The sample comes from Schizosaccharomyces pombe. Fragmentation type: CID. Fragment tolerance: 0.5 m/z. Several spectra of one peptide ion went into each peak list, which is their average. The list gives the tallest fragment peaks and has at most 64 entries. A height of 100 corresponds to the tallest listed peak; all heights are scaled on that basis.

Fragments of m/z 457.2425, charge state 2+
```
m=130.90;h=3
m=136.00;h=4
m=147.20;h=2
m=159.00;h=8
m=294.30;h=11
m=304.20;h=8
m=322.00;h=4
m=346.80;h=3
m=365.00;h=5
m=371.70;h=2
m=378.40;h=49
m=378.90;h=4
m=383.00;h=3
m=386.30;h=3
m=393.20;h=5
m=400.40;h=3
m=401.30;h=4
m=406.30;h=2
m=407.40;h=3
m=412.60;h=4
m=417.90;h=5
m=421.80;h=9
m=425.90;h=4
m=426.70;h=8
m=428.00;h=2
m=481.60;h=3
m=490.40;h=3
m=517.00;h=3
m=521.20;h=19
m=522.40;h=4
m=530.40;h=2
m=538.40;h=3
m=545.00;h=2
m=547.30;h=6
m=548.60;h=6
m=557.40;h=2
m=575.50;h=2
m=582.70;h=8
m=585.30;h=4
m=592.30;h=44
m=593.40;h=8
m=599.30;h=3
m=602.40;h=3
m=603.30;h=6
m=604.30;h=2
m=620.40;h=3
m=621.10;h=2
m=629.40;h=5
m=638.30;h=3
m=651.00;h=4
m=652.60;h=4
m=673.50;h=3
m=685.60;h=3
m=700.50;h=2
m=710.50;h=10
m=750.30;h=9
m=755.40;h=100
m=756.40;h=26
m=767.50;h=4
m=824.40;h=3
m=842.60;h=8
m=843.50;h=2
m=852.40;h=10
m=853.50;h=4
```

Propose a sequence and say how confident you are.
ASYANLFK
Confidence: 0.99
Other candidates: none close

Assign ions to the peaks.
136.00 is immonium Y; 147.20 is y1; 159.00 is b2; 294.30 is y2 or a3; 304.20 is b3-H2O; 322.00 is b3; 378.40 is y6(2+); 393.20 is b4; 407.40 is y3; 421.80 is y7(2+); 521.20 is y4; 592.30 is y5; 593.40 is y5 M+1; 602.40 is b6-H2O; 603.30 is b6-NH3; 604.30 is b6-NH3 M+1; 620.40 is b6; 750.30 is b7-NH3; 755.40 is y6; 756.40 is y6 M+1; 767.50 is b7; 824.40 is y7-H2O

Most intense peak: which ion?
For m/z 755.40, the assignment is y6: the last 6 residues (YANLFK), charge 1+.

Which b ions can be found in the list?
b2, b3, b4, b6 and b7.

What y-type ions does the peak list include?
y1, y3, y4, y5, y6 and y7.

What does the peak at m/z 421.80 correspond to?
m/z 421.80 is y7(2+): the last 7 residues (SYANLFK), charge 2+.